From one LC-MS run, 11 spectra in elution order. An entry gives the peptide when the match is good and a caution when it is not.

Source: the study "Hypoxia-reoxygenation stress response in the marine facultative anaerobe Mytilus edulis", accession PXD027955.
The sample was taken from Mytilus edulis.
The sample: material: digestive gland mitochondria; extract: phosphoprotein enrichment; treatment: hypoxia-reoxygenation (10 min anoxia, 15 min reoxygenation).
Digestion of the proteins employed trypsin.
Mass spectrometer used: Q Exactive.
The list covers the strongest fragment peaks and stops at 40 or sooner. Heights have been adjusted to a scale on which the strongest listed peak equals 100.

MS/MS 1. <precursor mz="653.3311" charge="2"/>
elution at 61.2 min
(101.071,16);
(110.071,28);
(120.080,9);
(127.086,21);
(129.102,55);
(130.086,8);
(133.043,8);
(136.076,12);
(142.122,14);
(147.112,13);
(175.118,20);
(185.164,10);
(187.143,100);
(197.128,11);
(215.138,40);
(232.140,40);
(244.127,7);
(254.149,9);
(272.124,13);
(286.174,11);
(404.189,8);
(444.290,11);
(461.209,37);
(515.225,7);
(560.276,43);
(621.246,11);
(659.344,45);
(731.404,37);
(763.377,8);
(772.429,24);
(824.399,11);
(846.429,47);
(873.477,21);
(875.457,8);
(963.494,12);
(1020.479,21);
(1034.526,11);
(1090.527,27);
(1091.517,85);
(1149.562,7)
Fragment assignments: 175.118 (y1 +R) | 232.140 (y2 +G) | 404.189 (y4 +GD) | 461.209 (y5 +G) | 560.276 (y6 +V) | 659.344 (y7 +V) | 772.429 (y8 +L) | 873.477 (y9 +T) | 1090.527 (y11 +GC[Carbamidomethyl]) | 215.138 (b2 +LT) | 197.128 (b2-H2O) | 254.149 (b3-H2O) | 515.225 (b5-H2O) | 187.143 (a2) | 133.043 (immonium C(cam))
Interpretation: LTGC[Carbamidomethyl]TLVVGGDGR isolated at M+1 (90%)
Formula: C53H93N17O19S
Bond coverage: 9 of 12
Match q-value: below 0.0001

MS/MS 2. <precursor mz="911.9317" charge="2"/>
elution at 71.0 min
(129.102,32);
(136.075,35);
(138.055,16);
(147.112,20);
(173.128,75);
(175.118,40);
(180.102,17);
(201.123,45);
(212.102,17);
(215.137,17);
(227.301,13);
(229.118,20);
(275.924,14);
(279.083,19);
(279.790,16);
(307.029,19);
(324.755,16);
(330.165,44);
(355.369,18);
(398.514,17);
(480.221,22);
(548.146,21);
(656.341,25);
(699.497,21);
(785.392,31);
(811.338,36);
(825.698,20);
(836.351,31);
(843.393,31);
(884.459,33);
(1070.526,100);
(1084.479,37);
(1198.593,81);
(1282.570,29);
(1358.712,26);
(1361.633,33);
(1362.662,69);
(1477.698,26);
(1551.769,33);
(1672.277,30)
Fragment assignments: 175.118 (y1 +R) | 656.341 (y5) | 785.392 (y6 +E) | 884.459 (y7 +V) | 1070.526 (y8 +W) | 1198.593 (y9 +Q) | 1361.633 (y10 +Y) | 201.123 (b2 +TV) | 330.165 (b3 +E) | 173.128 (a2) | 229.118 (int(VE)) | 136.075 (immonium Y)
Interpretation: TVEMYQWVEHESKR isolated at M+1 (99%)
Formula: C80H120N22O25S
Bond coverage: 9 of 13
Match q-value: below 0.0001

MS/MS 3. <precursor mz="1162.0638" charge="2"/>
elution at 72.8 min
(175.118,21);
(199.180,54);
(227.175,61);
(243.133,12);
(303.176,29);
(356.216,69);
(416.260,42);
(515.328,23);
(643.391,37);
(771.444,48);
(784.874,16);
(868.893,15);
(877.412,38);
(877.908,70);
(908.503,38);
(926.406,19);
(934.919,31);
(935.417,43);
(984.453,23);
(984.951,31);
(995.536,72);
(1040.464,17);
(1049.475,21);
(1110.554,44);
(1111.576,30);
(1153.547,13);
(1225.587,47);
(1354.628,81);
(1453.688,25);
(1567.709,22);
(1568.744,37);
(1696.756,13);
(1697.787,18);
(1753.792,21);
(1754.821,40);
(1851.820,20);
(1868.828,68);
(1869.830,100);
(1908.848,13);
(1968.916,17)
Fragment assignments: 175.118 (y1 +R) | 303.176 (y2 +Q) | 416.260 (y3 +I) | 515.328 (y4 +V) | 643.391 (y5 +Q) | 771.444 (y6 +Q) | 908.503 (y7 +H) | 995.536 (y8 +S) | 1110.554 (y9 +D) | 1225.587 (y10 +D) | 1354.628 (y11 +E) | 1453.688 (y12 +V) | 1753.792 (y15 +GEN) | 877.412 (y15²⁺) | 1868.828 (y16 +N[Deamidated]) | 934.919 (y16²⁺) | 984.453 (y17²⁺ +V) | 227.175 (b2 +II) | 356.216 (b3 +E) | 868.893 (y15-NH3²⁺) | 926.406 (y16-NH3²⁺) | 1040.464 (y18-NH3²⁺) | 199.180 (a2) | 1153.547 (p-NH3²⁺) | 243.133 (int(IE)) | 877.908 (y15²⁺ 13C) | 935.417 (y16²⁺ 13C) | 984.951 (y17²⁺ 13C) | 1869.830 (y16 13C)
Interpretation: IIEVN[Deamidated]GENVEDDSHQQVIQR (80%); or IIEVNGEN[Deamidated]VEDDSHQQVIQR (15%)
Too few site-determining ions to place the modification firmly.

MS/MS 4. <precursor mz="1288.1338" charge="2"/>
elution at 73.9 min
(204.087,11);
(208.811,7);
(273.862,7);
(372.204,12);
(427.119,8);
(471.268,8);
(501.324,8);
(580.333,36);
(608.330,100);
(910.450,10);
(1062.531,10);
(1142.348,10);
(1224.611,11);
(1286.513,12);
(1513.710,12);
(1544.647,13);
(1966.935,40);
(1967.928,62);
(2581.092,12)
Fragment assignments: 910.450 (y7) | 1966.935 (y16) | 372.204 (b3 +GKW) | 471.268 (b4 +V) | 608.330 (b5 +H) | 1062.531 (b9) | 580.333 (a5) | 1967.928 (y16 13C)
Interpretation: GKWVHPEIDNPEYVEDKDLYK isolated at M+1 (85%)
Formula: C118H172N28O37
Bond coverage: 5 of 20
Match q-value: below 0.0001

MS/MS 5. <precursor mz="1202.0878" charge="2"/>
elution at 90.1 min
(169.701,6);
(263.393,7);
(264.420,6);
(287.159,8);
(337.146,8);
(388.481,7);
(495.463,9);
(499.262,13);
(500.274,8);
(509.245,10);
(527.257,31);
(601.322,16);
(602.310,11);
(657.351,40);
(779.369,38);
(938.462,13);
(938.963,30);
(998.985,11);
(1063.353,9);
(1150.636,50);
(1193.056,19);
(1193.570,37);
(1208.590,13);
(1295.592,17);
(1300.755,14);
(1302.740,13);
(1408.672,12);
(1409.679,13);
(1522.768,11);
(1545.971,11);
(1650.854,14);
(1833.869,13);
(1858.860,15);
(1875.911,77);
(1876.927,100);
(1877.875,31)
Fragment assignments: 779.369 (y7) | 1295.592 (y12) | 1408.672 (y13 +I) | 1875.911 (y17) | 938.462 (y17²⁺) | 527.257 (b4) | 1858.860 (y17-NH3) | 509.245 (b4-H2O) | 499.262 (a4) | 1193.056 (p-NH3²⁺) | 938.963 (y17²⁺ 13C) | 1409.679 (y13 13C) | 1876.927 (y17 13C)
Interpretation: ELFHPEQLISGKEDAANNYAR isolated at M+1 (60%)

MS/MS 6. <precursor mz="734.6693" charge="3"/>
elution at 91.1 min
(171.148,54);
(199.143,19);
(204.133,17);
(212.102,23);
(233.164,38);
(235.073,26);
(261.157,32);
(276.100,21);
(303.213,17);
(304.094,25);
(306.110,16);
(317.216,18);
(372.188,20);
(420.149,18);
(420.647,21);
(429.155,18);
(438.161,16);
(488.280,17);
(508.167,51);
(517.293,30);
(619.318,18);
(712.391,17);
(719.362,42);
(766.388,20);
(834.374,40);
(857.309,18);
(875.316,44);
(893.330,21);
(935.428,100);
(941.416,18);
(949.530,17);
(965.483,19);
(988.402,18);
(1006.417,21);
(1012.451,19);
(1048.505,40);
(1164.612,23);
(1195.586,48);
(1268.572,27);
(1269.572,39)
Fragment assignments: 517.293 (y4) | 719.362 (y6 +SD) | 834.374 (y7 +D) | 935.428 (y8 +T) | 1048.505 (y9 +L) | 1195.586 (y10 +F) | 235.073 (b2 +M[Oxidation]S) | 306.110 (b3 +A) | 508.167 (b5 +SD) | 893.330 (b9) | 1006.417 (b10 +I) | 875.316 (b9-H2O) | 988.402 (b10-H2O) | 212.102 (int(PN)) | 233.164 (int(IF-CO)) | 261.157 (int(IF))
Interpretation: M[Oxidation]SASDPNSSIFLTDSDEQIK isolated at M+1 (99%)
Formula: C91H145N23O38S
Bond coverage: 10 of 19
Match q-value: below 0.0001

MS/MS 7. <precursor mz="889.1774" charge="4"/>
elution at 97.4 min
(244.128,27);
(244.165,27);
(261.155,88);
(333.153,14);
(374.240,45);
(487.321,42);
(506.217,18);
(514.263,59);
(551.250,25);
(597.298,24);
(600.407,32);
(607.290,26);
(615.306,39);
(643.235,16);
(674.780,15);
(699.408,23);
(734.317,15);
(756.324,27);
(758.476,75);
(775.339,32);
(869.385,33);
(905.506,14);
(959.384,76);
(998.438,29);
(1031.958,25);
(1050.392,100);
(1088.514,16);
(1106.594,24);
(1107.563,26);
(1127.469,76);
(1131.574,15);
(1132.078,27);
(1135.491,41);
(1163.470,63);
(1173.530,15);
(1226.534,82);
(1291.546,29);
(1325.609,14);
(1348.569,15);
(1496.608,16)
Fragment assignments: 261.155 (y2 +NK) | 374.240 (y3 +I) | 487.321 (y4 +L) | 244.165 (y4²⁺) | 600.407 (y5 +L) | 758.476 (y7 +GT) | 905.506 (y8 +M[Oxidation]) | 1106.594 (y11 +GSG) | 1131.574 (y23²⁺) | 514.263 (b4) | 615.306 (b5 +T) | 775.339 (b6 +C[Carbamidomethyl]) | 1050.392 (b8 +DC[Carbamidomethyl]) | 1163.470 (b9 +L) | 1291.546 (b10 +Q) | 1348.569 (b11 +G) | 674.780 (b11²⁺) | 1173.530 (b21²⁺) | 244.128 (y2-NH3) | 597.298 (b5-H2O) | 1135.491 (a9) | 333.153 (int(QGF)) | 1132.078 (y23²⁺ 13C)
Interpretation: REVETC[Carbamidomethyl]DC[Carbamidomethyl]LQGFQLTHSLGGGTGSGM[Oxidation]GTLLINK isolated at M+1 (90%)
Formula: C147H242N44O52S3
Bond coverage: 15 of 32
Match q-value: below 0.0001

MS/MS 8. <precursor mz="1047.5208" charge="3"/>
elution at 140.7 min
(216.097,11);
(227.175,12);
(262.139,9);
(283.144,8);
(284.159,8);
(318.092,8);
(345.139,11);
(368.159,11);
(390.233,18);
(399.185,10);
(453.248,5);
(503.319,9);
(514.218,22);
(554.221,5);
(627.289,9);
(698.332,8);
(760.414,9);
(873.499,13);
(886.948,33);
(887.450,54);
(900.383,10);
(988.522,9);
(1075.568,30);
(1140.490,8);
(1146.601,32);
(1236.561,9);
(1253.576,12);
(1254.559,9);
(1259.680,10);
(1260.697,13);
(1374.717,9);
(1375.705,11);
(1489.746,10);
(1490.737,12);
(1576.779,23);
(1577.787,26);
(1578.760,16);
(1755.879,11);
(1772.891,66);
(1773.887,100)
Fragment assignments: 262.139 (y2 +DK) | 390.233 (y3 +K) | 503.319 (y4 +I) | 760.414 (y6 +QE) | 873.499 (y7 +I) | 988.522 (y8 +D) | 1075.568 (y9 +S) | 1146.601 (y10 +A) | 1259.680 (y11 +L) | 1374.717 (y12 +D) | 1489.746 (y13 +D) | 1576.779 (y14 +S) | 1772.891 (y16 +PV) | 886.948 (y16²⁺) | 227.175 (b2 +LL) | 1253.576 (b11) | 1755.879 (y16-NH3) | 1236.561 (b11-NH3) | 216.097 (int(SQ)) | 284.159 (int(PVS)) | 318.092 (int(SDD)) | 345.139 (int(SQE)) | 368.159 (int(FYG)) | 399.185 (int(PVSD)) | 514.218 (int(PVSDD)) | 887.450 (y16²⁺ 13C) | 1490.737 (y13 13C) | 1577.787 (y14 13C) | 1773.887 (y16 13C)
Interpretation: LLSQEEGEFYGIPVSDDLASDIQEIKDK isolated at M+2 (98%)
Formula: C138H216N32O51
Bond coverage: 15 of 27
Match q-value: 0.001

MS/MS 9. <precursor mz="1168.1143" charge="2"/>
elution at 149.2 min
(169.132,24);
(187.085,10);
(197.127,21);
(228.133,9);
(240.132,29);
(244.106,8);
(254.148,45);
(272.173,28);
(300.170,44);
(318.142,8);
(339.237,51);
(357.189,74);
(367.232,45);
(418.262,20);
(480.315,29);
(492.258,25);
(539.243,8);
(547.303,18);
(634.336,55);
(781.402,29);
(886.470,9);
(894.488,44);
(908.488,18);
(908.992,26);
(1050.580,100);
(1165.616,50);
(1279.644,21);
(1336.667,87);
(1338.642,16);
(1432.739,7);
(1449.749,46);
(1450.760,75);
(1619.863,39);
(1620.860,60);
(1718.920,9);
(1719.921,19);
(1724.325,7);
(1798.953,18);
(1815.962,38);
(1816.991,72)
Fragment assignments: 418.262 (y4) | 547.303 (y5 +E) | 634.336 (y6 +S) | 781.402 (y7 +F) | 894.488 (y8 +L) | 1050.580 (y10 +GV) | 1165.616 (y11 +N[Deamidated]) | 1279.644 (y12 +N) | 1336.667 (y13 +G) | 1449.749 (y14 +L) | 1619.863 (y16 +GI) | 1718.920 (y17 +V) | 1815.962 (y18 +P) | 908.488 (y18²⁺) | 300.170 (b2 +LW) | 357.189 (b3 +G) | 886.470 (b8) | 1432.739 (y14-NH3) | 1798.953 (y18-NH3) | 272.173 (a2) | 169.132 (int(PV-CO)) | 197.127 (int(PV)) | 244.106 (int(WG)) | 254.148 (int(PVG)) | 318.142 (int(GYP)) | 367.232 (int(PVGI)) | 480.315 (int(PVGIL)) | 908.992 (y18²⁺ 13C) | 1450.760 (y14 13C) | 1620.860 (y16 13C)
Interpretation: LWGYPVGILGNN[Deamidated]GVLFSESALK (98%)
Formula: C110H167N25O31
Bond coverage: 15 of 21
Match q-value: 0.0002

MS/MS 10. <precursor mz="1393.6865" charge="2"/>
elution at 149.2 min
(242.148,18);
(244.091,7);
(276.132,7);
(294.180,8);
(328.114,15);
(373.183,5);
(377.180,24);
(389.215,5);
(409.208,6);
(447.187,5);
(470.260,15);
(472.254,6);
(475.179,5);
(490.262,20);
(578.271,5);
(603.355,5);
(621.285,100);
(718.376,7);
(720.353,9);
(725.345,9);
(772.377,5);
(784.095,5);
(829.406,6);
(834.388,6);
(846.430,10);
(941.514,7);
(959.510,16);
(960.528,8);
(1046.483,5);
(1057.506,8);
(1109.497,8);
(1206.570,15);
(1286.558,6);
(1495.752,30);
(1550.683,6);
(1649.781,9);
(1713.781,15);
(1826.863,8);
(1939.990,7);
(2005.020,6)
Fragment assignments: 294.180 (y2 +FK) | 409.208 (y3 +D) | 621.285 (y5 +PD) | 720.353 (y6 +V) | 834.388 (y7 +N) | 1109.497 (y9 +M[Oxidation]Q) | 1713.781 (y14) | 1826.863 (y15 +I) | 377.180 (b3 +TFQ) | 490.262 (b4 +L) | 603.355 (b5 +L) | 718.376 (b6 +D) | 846.430 (b7 +Q) | 959.510 (b8 +I) | 1649.781 (y14-CH4SO) | 472.254 (b4-H2O) | 829.406 (b7-NH3) | 941.514 (b8-H2O) | 242.148 (int(QL)) | 244.091 (int(DQ)) | 276.132 (int(FQ)) | 328.114 (int(PDD)) | 389.215 (int(FQL)) | 470.260 (int(QLLD)) | 475.179 (int(PDDF))
Interpretation: TFQLLDQIIYQDVVM[Oxidation]QNVPDDFK isolated at M+1 (99%)
Formula: C126H193N29O40S
Bond coverage: 13 of 22
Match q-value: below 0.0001

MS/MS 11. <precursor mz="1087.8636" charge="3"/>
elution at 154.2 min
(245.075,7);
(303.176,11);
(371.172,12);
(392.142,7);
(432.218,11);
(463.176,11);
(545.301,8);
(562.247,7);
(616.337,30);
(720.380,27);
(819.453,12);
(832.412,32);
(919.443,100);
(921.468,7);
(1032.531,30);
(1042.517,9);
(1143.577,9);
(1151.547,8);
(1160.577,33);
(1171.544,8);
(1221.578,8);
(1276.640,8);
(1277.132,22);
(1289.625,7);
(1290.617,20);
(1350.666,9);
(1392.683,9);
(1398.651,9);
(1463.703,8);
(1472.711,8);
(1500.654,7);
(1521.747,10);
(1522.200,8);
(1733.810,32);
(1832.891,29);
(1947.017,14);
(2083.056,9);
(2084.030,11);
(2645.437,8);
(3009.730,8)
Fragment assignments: 303.176 (y3 +AGR) | 432.218 (y4 +E) | 545.301 (y5 +L) | 616.337 (y6 +A) | 832.412 (y8 +SE) | 1032.531 (y10 +LS) | 1160.577 (y11 +Q) | 1289.625 (y12 +E) | 1733.810 (y16) | 1832.891 (y17 +V) | 1276.640 (y23²⁺) | 1521.747 (y27²⁺) | 562.247 (b5) | 919.443 (b8 +FPL) | 1143.577 (y11-NH3) | 1463.703 (y26-NH3²⁺) | 245.075 (int(DE)) | 371.172 (int(PLC[Carbamidomethyl])) | 392.142 (int(DEF)) | 720.380 (int(PLC[Carbamidomethyl]VHL)) | 1277.132 (y23²⁺ 13C)
Interpretation: AFVDEFPLC[Carbamidomethyl]VHLVSDELEQLSSEALEAGR isolated at M+1 (99%)
Formula: C143H222N36O49S
Bond coverage: 14 of 28
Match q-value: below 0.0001